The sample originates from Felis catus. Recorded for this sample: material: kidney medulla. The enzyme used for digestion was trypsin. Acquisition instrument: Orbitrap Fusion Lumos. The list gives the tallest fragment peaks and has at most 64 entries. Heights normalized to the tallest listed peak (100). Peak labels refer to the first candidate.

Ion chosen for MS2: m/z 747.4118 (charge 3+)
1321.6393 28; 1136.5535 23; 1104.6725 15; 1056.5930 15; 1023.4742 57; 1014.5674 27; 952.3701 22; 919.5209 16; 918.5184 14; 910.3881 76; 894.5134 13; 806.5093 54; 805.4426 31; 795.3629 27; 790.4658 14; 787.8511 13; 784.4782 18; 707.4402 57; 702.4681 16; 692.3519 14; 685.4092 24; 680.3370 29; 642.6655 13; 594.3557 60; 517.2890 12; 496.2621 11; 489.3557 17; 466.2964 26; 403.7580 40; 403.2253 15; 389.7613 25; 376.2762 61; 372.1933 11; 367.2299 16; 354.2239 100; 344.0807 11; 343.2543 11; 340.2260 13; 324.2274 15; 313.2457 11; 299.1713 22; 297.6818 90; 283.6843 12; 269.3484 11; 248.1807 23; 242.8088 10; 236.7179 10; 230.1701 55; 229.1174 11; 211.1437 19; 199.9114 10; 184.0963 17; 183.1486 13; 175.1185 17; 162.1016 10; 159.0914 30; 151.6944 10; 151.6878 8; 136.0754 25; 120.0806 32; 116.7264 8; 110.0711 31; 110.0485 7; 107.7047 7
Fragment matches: 175.1185 -> y1, 403.2253 -> y3, 680.3370 -> y5, 795.3629 -> y6, 910.3881 -> y7, 1023.4742 -> y8, 1136.5535 -> y9, 1321.6393 -> y11, 367.2299 -> b1, 466.2964 -> b2, 594.3557 -> b3, 297.6818 -> b3^2+, 707.4402 -> b4, 354.2239 -> b4^2+, 806.5093 -> b5, 403.7580 -> b5^2+, 1104.6725 -> b8, 229.1174 -> int ID, 299.1713 -> int LGQ, 110.0711 -> imm. H, 136.0754 -> imm. Y, 230.1701 -> cleaved tag
Leading candidate: [+229.1629]-HVQLVLGQLIDDNYLDR
Confidence: secure, 99%
Formula: C97[13C]4H163N26[15N]O30
Calculated mass: 2239.2164 Da
Precursor mass error: -1.2 ppm
Cleavages seen: 13 of 16
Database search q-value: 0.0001
Protein's organism: Felis catus
Neutral mass: 2239.214 Da
Order taken from the database: G7-Q8, N13-Y14, L15-D16